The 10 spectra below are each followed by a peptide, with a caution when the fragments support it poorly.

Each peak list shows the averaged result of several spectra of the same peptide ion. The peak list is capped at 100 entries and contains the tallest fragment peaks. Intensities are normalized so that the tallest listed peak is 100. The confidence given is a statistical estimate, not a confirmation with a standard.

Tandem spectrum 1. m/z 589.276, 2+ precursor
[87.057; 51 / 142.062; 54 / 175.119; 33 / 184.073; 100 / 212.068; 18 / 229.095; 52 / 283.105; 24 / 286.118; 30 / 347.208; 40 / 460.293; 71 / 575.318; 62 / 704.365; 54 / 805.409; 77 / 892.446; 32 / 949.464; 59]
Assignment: (+57.02)-GNGSTEDLTAR
Estimated probability: 99%
Theoretical neutral mass: 1176.5371 Da; Explained intensity: 77%; Residues the ladder does not order: G1-N2, T9-A10
Interpreted peaks: 175.119 y1 | 347.208 y3 | 460.293 y4 | 575.318 y5 | 704.365 y6 | 805.409 y7 | 892.446 y8 | 949.464 y9 | 229.095 b2 | 286.118 b3 | 212.068 b2-NH3 | 87.057 a1

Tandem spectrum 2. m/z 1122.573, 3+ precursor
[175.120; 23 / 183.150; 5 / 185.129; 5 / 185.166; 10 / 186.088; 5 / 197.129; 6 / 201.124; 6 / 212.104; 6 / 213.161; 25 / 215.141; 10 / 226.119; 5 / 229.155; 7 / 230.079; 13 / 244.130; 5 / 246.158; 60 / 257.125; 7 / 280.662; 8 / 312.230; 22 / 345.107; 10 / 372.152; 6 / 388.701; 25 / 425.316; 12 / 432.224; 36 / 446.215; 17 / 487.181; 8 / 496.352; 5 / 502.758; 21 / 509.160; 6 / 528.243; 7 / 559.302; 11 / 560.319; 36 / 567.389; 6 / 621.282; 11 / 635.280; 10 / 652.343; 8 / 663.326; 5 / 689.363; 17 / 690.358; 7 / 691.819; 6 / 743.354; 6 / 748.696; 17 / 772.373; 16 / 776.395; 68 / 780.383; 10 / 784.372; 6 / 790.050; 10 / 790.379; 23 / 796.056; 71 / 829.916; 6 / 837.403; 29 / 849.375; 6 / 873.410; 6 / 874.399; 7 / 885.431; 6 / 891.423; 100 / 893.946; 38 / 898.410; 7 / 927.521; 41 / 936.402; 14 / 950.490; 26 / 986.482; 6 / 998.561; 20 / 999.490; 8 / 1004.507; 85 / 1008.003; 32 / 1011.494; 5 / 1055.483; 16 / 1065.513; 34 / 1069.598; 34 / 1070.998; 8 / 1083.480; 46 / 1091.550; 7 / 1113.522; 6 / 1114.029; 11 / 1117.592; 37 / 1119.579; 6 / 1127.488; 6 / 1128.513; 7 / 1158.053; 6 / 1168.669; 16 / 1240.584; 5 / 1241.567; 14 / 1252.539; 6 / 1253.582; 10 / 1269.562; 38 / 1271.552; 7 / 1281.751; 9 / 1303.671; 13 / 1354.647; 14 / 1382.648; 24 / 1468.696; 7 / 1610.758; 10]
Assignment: M(+15.99)ITGIQITKAANDDLLNSFWLLDSEKGEAR
Estimated probability: 90%
Theoretical neutral mass: 3364.6973 Da; Explained intensity: 39%; Residues the ladder does not order: M1-F19, G27-E28
Interpreted peaks: 175.120 y1 | 246.158 y2 | 432.224 y4 | 560.319 y5 | 280.662 y5^2 | 689.363 y6 | 776.395 y7 | 388.701 y7^2 | 891.423 y8 | 446.215 y8^2 | 1004.507 y9 | 502.758 y9^2 | 1117.592 y10 | 559.302 y10^2 | 1303.671 y11 | 652.343 y11^2 | 873.410 y8-H2O | 874.399 y8-NH3 | 197.129 b2-CH4SO | 257.125 AAN internal | 345.107 NDD internal | 372.152 AAND internal | 690.358 y6 isotope

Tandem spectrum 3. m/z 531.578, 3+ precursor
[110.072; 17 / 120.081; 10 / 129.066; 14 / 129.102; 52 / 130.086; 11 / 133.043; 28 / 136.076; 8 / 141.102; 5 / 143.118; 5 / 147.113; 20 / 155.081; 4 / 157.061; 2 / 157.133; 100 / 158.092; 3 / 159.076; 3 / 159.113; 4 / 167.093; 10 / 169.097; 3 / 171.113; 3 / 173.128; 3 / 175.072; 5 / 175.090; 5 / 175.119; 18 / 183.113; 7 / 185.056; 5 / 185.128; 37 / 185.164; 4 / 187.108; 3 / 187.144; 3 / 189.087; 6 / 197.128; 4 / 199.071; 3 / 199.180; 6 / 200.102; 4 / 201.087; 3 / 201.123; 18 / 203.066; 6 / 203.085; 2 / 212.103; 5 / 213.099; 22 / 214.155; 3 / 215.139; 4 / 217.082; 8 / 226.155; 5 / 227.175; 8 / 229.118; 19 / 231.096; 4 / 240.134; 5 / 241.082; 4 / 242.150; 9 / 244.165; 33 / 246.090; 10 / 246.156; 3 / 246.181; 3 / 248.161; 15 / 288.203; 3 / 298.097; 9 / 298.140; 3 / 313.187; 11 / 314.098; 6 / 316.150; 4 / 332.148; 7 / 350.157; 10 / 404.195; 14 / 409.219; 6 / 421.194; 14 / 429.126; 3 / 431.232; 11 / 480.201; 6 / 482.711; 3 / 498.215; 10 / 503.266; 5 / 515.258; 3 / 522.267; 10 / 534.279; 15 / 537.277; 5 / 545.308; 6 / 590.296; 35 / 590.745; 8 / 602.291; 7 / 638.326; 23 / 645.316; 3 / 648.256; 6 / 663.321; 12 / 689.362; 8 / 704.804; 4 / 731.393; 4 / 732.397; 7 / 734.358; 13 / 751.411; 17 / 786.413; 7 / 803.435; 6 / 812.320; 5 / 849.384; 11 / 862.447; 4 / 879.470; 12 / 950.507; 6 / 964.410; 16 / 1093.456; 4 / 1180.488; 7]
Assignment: AILDSEDDAELAHH(+57.02)
Estimated probability: 98%
Theoretical neutral mass: 1591.7114 Da; Explained intensity: 32%; Residues the ladder does not order: A1-I2
Interpreted peaks: 213.099 y1 | 350.157 y2 | 421.194 y3 | 534.279 y4 | 663.321 y5 | 734.358 y6 | 849.384 y7 | 964.410 y8 | 482.711 y8^2 | 1093.456 y9 | 1180.488 y10 | 590.745 y10^2 | 648.256 y11^2 | 704.804 y12^2 | 185.128 b2 | 332.148 y2-H2O | 645.316 y5-H2O | 157.133 a2 | 298.140 LDS-H2O internal | 316.150 LDS internal | 110.072 imm H

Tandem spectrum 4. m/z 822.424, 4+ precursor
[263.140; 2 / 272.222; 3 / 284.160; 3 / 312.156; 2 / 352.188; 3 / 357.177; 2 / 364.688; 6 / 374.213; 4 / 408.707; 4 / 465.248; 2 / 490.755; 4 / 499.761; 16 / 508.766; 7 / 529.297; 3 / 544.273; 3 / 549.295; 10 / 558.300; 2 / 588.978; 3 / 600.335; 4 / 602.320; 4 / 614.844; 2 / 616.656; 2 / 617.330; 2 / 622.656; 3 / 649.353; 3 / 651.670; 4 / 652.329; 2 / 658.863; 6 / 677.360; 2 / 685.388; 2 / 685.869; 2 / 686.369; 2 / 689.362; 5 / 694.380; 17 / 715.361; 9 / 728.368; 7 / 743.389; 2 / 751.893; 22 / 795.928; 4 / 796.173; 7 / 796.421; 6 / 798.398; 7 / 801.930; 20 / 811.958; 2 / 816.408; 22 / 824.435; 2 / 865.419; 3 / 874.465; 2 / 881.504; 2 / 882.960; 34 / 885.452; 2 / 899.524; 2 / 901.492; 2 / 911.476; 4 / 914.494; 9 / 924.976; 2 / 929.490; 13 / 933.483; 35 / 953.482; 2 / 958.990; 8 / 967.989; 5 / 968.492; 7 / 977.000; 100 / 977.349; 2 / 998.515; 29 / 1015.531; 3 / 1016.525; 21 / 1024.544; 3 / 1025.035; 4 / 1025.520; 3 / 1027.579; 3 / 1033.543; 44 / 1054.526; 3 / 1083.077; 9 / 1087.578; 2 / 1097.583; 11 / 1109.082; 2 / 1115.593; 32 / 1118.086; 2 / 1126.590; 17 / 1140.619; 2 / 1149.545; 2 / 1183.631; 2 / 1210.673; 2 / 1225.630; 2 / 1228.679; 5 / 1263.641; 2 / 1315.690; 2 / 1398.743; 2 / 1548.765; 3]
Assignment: KGETLADTISVISTY(+42.01)VDAIVM(+15.99)RHPQEGAAR
Estimated probability: 90%
Theoretical neutral mass: 3285.6663 Da; Explained intensity: 34%; Residues the ladder does not order: K1-L5, S13-R22, P24-E26, G27-R30
Interpreted peaks: 374.213 y4 | 728.368 y7 | 364.688 y7^2 | 865.419 y8 | 824.435 y22^3 | 529.297 b5 | 600.335 b6 | 715.361 b7 | 816.408 b8 | 408.707 b8^2 | 929.490 b9 | 465.248 b9^2 | 1016.525 b10 | 508.766 b10^2 | 1115.593 b11 | 558.300 b11^2 | 1228.679 b12 | 614.844 b12^2 | 1548.765 y14-H2O | 798.398 b8-H2O | 911.476 b9-H2O | 998.515 b10-H2O | 499.761 b10-H2O^2 | 1097.583 b11-H2O | 549.295 b11-H2O^2 | 1210.673 b12-H2O | 649.353 b13-H2O^2 | 1398.743 b14-H2O | 901.492 a9

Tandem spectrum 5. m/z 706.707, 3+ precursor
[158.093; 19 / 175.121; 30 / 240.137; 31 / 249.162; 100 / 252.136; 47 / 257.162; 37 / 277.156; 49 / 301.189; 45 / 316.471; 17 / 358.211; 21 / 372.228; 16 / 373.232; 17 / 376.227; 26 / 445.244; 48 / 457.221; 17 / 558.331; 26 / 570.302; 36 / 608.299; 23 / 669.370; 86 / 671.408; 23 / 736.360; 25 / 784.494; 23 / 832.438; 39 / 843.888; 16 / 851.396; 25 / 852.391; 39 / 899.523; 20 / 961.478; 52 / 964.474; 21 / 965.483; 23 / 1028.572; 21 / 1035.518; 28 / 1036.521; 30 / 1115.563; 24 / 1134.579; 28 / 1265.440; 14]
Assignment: (+58.01)-RQDLVYEKEDLLISGPGK
Estimated probability: 90%
Theoretical neutral mass: 2117.1004 Da; Explained intensity: 22%; Residues the ladder does not order: R1-K8, P16-K18
Interpreted peaks: 301.189 y3 | 358.211 y4 | 445.244 y5 | 558.331 y6 | 671.408 y7 | 784.494 y8 | 899.523 y9 | 1028.572 y10 | 376.227 LVY internal

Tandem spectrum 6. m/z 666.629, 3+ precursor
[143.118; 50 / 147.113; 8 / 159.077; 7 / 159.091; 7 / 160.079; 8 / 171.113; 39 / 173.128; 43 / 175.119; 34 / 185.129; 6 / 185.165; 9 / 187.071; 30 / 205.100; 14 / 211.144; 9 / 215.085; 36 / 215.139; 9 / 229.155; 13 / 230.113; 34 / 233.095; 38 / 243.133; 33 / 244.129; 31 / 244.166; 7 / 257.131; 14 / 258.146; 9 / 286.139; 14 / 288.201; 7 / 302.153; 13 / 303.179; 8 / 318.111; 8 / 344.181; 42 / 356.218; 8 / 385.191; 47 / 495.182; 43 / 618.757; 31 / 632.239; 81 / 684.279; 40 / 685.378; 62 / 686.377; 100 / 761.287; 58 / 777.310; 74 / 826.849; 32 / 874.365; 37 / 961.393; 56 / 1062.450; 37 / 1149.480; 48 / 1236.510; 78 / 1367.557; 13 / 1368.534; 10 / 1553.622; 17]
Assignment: GLMTVGEMSSTSLEHC(+31.99)QR
Estimated probability: 50%
Lower-ranked matches: GLMTVGEM(+31.99)SSTSLEHCQR - 5%
The doubt is over which residue is modified.
Interpreted peaks for the leading candidate: 175.119 y1 | 303.179 y2 | 171.113 b2 | 302.153 b3 | 385.191 b4-H2O | 143.118 a2

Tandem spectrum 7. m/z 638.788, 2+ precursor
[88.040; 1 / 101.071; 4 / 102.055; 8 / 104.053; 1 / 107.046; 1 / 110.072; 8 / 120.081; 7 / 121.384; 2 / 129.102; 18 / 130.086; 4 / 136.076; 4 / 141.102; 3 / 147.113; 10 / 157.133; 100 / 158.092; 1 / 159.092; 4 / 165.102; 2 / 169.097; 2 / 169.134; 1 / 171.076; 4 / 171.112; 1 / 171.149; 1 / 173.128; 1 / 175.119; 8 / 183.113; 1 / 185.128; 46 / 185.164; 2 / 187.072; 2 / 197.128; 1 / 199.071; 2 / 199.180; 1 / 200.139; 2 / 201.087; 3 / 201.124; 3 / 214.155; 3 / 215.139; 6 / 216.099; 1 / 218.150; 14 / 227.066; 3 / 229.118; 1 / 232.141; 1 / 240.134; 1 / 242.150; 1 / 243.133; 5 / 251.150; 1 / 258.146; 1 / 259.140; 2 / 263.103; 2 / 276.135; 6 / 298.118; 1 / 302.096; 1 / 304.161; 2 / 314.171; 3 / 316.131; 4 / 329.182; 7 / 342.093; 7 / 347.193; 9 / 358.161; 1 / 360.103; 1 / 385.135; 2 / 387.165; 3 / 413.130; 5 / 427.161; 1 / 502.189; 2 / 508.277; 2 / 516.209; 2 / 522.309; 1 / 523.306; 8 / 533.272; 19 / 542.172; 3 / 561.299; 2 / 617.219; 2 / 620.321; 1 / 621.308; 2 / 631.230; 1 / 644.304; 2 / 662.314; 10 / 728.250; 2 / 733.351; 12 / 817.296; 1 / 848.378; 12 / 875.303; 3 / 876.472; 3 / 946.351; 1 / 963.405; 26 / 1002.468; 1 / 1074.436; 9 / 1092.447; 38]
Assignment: (+58.01)-ALEGDAEWEAK
Estimated probability: 99%
Theoretical neutral mass: 1275.5619 Da; Explained intensity: 30%; Residues the ladder does not order: A1-L2, E3-G4
Interpreted peaks: 147.113 y1 | 218.150 y2 | 347.193 y3 | 533.272 y4 | 662.314 y5 | 733.351 y6 | 848.378 y7 | 243.133 b2 | 129.102 y1-H2O | 130.086 y1-NH3 | 200.139 y2-H2O | 201.124 y2-NH3 | 329.182 y3-H2O | 644.304 y5-H2O | 102.055 a1 | 215.139 a2 | 302.096 EGD internal | 387.165 AEW internal | 502.189 DAEW internal | 516.209 AEWE internal | 88.040 imm D | 159.092 imm W

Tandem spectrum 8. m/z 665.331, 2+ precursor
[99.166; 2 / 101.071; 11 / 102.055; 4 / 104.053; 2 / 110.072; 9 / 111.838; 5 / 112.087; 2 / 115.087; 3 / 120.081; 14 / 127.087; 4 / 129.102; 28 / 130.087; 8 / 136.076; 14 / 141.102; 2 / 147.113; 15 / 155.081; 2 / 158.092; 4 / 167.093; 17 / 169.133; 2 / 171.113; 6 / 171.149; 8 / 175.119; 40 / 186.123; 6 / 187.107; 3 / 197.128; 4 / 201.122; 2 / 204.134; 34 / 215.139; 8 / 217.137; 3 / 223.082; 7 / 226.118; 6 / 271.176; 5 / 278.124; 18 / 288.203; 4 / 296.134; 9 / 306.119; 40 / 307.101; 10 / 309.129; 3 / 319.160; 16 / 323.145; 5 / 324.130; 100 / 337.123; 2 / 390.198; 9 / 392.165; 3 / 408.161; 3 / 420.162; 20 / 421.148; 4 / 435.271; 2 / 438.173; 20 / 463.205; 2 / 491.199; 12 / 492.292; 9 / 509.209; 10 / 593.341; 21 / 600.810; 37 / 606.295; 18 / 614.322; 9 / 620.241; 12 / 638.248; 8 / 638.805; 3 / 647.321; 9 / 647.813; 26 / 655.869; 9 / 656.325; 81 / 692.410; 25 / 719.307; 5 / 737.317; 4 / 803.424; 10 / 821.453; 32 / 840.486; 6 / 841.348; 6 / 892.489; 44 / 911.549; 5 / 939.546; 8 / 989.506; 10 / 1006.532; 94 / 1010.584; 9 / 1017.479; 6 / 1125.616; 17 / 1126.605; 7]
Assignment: EH(+57.02)NAEVTGFIR
Estimated probability: 75%
Lower-ranked matches: (+57.02)-EHNAEVTGFIR - 20%
The doubt is over which residue is modified.
Interpreted peaks for the leading candidate: 175.119 y1 | 288.203 y2 | 435.271 y3 | 492.292 y4 | 593.341 y5 | 692.410 y6 | 821.453 y7 | 892.489 y8 | 1006.532 y9 | 600.810 y10^2 | 324.130 b2 | 438.173 b3 | 509.209 b4 | 638.248 b5 | 737.317 b6 | 158.092 y1-NH3 | 271.176 y2-NH3 | 989.506 y9-NH3 | 306.119 b2-H2O | 420.162 b3-H2O | 421.148 b3-NH3 | 491.199 b4-H2O | 620.241 b5-H2O | 719.307 b6-H2O | 102.055 a1 | 296.134 a2 | 656.325 p-H2O^2 | 201.122 VT internal | 309.129 H(+57.02)N internal | 110.072 imm H | 112.087 imm R-NH3 | 120.081 imm F

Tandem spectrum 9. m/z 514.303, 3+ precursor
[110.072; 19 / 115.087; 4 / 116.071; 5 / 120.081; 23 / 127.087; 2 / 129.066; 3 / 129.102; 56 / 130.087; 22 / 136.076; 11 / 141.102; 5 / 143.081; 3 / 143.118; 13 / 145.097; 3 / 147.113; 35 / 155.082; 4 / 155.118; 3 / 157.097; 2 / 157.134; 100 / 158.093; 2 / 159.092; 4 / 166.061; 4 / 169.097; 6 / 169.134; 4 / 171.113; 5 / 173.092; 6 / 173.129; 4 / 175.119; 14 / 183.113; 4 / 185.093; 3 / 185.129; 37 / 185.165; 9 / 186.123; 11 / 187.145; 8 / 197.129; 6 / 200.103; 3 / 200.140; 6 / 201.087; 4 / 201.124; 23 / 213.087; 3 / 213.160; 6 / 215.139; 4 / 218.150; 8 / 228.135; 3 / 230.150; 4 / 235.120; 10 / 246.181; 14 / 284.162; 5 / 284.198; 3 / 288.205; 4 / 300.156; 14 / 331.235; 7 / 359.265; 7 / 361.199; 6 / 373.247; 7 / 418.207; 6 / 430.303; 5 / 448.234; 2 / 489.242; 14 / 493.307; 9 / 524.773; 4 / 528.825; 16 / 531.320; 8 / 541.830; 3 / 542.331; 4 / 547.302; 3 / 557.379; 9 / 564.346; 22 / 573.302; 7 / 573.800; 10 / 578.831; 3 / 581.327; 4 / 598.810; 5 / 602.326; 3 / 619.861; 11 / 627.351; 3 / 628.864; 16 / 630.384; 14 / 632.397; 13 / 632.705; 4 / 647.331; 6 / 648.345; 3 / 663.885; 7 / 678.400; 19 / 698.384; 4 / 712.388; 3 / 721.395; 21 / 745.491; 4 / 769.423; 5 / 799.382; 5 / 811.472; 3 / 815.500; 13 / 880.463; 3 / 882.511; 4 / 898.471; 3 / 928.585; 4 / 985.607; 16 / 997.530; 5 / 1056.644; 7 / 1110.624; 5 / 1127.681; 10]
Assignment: AIVEAAGLK(+58.01)VGDIVK
Estimated probability: 99%
Theoretical neutral mass: 1539.8872 Da; Explained intensity: 34%; Residues the ladder does not order: A1-I2, E4-K9, G11-D12
Interpreted peaks: 147.113 y1 | 246.181 y2 | 359.265 y3 | 531.320 y5 | 630.384 y6 | 185.129 b2 | 284.198 b3 | 129.102 y1-H2O | 130.087 y1-NH3 | 157.134 a2 | 200.103 AAG internal | 300.156 VEA internal

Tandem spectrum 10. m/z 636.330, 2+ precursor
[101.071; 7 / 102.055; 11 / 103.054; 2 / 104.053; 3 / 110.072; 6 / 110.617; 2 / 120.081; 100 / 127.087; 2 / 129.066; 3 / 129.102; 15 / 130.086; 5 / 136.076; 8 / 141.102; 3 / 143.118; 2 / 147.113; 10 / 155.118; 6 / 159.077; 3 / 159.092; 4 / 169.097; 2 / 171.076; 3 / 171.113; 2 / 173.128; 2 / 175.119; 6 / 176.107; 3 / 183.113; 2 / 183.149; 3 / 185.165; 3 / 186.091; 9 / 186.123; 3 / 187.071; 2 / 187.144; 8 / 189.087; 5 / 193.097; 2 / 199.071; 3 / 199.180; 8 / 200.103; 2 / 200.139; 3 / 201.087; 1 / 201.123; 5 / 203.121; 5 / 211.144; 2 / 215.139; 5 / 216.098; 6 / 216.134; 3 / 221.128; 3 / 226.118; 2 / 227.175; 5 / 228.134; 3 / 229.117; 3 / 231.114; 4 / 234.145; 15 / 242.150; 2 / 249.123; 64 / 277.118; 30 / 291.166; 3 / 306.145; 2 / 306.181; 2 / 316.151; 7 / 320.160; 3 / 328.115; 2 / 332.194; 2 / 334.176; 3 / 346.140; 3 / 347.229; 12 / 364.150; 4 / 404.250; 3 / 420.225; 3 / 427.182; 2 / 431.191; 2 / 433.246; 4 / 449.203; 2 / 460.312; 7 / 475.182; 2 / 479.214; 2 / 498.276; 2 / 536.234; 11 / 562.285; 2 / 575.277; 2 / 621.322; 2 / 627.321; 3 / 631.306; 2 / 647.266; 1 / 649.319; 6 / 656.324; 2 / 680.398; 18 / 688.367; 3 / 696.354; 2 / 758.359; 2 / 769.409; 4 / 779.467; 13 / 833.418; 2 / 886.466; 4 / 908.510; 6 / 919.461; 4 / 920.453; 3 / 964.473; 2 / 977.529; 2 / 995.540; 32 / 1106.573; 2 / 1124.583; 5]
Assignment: FESEVY(+57.02)ILSK
Estimated probability: 99%
Theoretical neutral mass: 1270.6445 Da; Explained intensity: 69%; Residues the ladder does not order: none
Interpreted peaks: 147.113 y1 | 234.145 y2 | 347.229 y3 | 460.312 y4 | 680.398 y5 | 779.467 y6 | 908.510 y7 | 995.540 y8 | 498.276 y8^2 | 1124.583 y9 | 277.118 b2 | 364.150 b3 | 129.102 y1-H2O | 130.086 y1-NH3 | 216.134 y2-H2O | 977.529 y8-H2O | 1106.573 y9-H2O | 346.140 b3-H2O | 475.182 b4-H2O | 249.123 a2 | 627.321 p-H2O^2 | 173.128 LS-CO internal | 183.113 LS-H2O internal | 199.180 IL-CO internal | 201.123 LS internal | 227.175 IL internal | 229.117 EV internal | 306.181 Y(+57.02)I-CO internal | 316.151 SEV internal | 320.160 VY(+57.02) internal | 334.176 Y(+57.02)I internal | 431.191 EVY(+57.02)-H2O internal | 433.246 VY(+57.02)I internal | 449.203 EVY(+57.02) internal | 536.234 SEVY(+57.02) internal | 562.285 EVY(+57.02)I internal | 102.055 imm E | 120.081 imm F | 136.076 imm Y

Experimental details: Material from Escherichia coli was analysed. Method used for fragmentation: HCD.